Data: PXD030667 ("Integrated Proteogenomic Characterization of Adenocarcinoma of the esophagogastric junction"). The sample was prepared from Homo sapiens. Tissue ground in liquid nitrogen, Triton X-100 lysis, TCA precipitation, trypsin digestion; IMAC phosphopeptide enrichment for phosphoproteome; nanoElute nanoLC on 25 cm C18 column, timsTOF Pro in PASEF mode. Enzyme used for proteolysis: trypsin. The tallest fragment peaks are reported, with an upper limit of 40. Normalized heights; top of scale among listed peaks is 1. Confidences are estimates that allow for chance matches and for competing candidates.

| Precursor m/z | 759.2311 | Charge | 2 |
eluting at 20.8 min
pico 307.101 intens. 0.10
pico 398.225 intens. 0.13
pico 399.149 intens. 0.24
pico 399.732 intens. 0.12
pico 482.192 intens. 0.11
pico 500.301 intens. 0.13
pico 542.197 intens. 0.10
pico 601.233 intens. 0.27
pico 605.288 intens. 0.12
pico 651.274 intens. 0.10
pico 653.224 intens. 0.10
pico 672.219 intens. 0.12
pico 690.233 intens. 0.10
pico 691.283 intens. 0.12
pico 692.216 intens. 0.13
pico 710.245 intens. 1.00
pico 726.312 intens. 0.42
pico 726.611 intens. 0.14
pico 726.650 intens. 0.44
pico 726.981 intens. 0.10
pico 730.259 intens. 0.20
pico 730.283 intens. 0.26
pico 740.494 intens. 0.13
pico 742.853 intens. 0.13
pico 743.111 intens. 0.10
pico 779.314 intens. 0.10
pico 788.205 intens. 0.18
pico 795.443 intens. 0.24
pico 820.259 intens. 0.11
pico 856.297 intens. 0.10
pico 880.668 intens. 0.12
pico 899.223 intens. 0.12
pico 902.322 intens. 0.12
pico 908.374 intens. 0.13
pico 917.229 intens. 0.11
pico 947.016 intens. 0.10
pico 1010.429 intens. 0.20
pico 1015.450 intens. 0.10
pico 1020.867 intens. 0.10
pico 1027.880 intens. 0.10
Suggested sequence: GPDEAMEDGEEGS[Phospho]D, weak, 60%
Neutral mass: 1516.448 Da
Fragment annotation:
  399.149 b(4)
  601.233 b(6)
  690.233 y(7)-H3PO4
  710.245 precursor-H3PO4(2+)
  730.283 b(7)
  788.205 y(7)
  899.223 y(8)-H2O
  902.322 b(9)
  917.229 y(8)